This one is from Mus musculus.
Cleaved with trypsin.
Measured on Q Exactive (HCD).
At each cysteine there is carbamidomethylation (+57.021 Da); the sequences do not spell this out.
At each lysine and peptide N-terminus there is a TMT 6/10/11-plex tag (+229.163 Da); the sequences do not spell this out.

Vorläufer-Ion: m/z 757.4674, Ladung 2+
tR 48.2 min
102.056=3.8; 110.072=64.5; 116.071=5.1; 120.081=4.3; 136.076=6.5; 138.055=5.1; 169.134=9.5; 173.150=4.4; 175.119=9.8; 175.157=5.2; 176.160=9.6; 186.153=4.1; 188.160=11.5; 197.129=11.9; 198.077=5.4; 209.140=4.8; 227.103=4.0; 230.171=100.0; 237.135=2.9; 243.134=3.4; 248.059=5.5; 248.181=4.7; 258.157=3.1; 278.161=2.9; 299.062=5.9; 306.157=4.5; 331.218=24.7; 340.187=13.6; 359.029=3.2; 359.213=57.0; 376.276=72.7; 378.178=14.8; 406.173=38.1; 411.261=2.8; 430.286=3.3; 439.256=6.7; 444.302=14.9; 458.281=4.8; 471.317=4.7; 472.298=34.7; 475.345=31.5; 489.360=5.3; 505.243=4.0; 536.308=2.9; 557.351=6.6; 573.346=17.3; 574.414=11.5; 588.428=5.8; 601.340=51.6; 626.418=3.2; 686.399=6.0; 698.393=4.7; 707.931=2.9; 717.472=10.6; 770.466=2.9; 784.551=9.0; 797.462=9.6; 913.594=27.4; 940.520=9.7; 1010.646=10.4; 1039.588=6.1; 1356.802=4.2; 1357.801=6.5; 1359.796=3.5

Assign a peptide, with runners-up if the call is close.
ELEPVE[Methyl]VVK
Confidence: 90%
Not ruled out: none

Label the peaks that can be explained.
imm. E 102.056 | internal-PV-CO 169.134 | internal-PV 197.129 | internal-EP 227.103 | cleaved tag 230.171 | internal-LE 243.134 | a1 331.218 | internal-LEP 340.187 | b1 359.213 | y1 376.276 | internal-LEPV 439.256 | a2 444.302 | b2 472.298 | y2 475.345 | a3 573.346 | y3 574.414 | b3 601.340 | b4 698.393 | y4 717.472 | b5 797.462 | y6 913.594 | b6 940.520 | b7 1039.588

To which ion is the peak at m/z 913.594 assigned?
That's y6 at m/z 913.594, in other words the last 6 residues (PVEVVK), charge 1+.

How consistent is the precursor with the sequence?
From the calculated m/z, 757.4657, an error of +2.2 ppm follows.

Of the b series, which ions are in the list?
b1, b2, b3, b4, b5, b6 and b7.

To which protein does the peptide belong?
Titin (Ttn, A2ASS6), residues 5848 to 5856.